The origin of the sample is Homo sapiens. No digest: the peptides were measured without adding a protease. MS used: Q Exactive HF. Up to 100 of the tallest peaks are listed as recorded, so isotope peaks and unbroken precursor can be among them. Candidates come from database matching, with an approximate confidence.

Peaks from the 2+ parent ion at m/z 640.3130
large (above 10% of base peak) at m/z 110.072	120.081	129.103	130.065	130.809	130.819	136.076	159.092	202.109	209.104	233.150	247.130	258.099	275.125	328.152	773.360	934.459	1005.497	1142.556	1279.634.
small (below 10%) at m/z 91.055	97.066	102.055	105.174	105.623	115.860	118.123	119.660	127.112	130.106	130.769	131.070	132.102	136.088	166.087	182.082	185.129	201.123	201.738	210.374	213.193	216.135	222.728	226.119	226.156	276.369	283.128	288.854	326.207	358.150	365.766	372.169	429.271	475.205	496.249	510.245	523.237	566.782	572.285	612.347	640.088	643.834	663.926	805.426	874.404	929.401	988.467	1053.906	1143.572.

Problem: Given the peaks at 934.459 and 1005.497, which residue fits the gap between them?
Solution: Here the gap is 71.038, a match for alanine (A) with its residue mass of 71.037.

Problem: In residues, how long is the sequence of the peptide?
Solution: The peptide has 11 residues.

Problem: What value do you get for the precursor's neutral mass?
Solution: It is 1278.611 Da, since (m/z − 1.00728) × 2 gives that value.

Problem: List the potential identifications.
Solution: HHAESKNGWTL [99%]

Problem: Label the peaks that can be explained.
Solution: Imm-E = 102.055, Imm-H = 110.072, y1 = 132.102, Imm-W = 159.092, internal HA = 209.104, internal SK = 216.135, y2 = 233.150, a2 = 247.130, b2 = 275.125, b3-H2O = 328.152, internal NGW = 358.150, b4 = 475.205, y5-H2O = 572.285, y7 = 805.426, y8 = 934.459, y9-NH3 = 988.467, y9 = 1005.497, y10 = 1142.556

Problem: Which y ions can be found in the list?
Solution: y1, y2, y7, y8, y9 and y10.